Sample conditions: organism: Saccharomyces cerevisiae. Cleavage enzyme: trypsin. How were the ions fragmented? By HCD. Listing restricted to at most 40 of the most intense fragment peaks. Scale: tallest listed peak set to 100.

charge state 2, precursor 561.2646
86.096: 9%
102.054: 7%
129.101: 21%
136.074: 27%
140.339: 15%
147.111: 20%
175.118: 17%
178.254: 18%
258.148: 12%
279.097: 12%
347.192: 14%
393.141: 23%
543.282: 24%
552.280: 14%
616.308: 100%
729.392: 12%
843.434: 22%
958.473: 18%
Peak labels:
86.10 immonium L/I
102.05 immonium E
136.07 immonium Y
175.12 y1
279.10 b2
393.14 b3
616.31 y5
729.39 y6
843.43 y7
958.47 y8
Proposed peptide: YDNLPNTER, probability 99%
Modifications: none; Chemical formula: C47H72N14O18; Error: -0.2 ppm; Explained intensity: 64%; Bond coverage: 5 of 8